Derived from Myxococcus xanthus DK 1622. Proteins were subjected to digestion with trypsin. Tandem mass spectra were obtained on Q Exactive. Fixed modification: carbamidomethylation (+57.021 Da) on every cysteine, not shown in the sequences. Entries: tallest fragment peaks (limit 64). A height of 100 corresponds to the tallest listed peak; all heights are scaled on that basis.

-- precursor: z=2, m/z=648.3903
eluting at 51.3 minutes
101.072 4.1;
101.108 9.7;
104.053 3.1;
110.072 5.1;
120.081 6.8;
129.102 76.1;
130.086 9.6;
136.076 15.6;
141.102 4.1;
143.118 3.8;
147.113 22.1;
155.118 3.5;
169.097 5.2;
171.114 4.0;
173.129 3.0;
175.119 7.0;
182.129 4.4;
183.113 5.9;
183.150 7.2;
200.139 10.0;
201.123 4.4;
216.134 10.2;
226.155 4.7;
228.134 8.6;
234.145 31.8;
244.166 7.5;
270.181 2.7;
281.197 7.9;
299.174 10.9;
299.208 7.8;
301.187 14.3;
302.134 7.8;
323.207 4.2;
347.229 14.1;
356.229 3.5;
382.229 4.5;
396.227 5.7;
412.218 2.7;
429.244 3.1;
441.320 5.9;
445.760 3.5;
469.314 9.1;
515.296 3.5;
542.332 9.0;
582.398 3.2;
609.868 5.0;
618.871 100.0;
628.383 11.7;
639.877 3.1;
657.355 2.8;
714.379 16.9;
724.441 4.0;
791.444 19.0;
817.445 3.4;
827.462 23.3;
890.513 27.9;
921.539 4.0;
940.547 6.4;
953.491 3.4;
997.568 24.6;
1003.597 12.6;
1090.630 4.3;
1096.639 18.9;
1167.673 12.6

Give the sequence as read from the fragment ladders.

In neutral form, the 2+ precursor at m/z 648.3903 has a mass of 1294.766 Da.

y ions, from the C-terminus, starting at water plus a proton (19.018):
y1 147.113: +128.095 = K
y2 244.166: +97.053 = P
y3 301.187: +57.021 = G
y4 429.244: +128.057 = Q
y5 542.332: +113.088 = L/I
y6 657.355: +115.023 = D
y7 714.379: +57.024 = G
y8 827.462: +113.083 = L/I
y9 940.547: +113.085 = L/I
y10 997.568: +57.021 = G
y11 1096.639: +99.071 = V
y12 1167.673: +71.034 = A
Gap between the last y ion and the whole peptide (MH+): 128.10 = K

Stepping through the b ions from the N-terminus, beginning from a proton (1.007):
b2 200.139: +199.132 = a gap, perhaps A + K
b3 299.208: +99.069 = V
b4 356.229: +57.021 = G
b5 469.314: +113.085 = L/I
b6 582.398: +113.084 = L/I

Record: peptide KAVGILGDLQGPK, matched; mass 1294.761 Da, calculated. These steps cannot tell L from I.

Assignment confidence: 99%
Ion assignments: imm Q at 101.072, a1 at 101.108, y1-H2O at 129.102, y1-NH3 at 130.086, y1 at 147.113, b2-H2O at 182.129, b2-NH3 at 183.113, b2 at 200.139, y2-H2O at 226.155, AVG internal at 228.134, y2 at 244.166, VGI internal at 270.181, b3-H2O at 281.197, b3 at 299.208, y3 at 301.187, b4 at 356.229, LQGP internal at 396.227, y4-NH3 at 412.218, y4 at 429.244, a5 at 441.320, b5 at 469.314, y5 at 542.332, b6 at 582.398, parent-NH3 2+ at 639.877, y6 at 657.355, y7 at 714.379, y8 at 827.462, y9 at 940.547, y10 at 997.568, y11 at 1096.639, y12 at 1167.673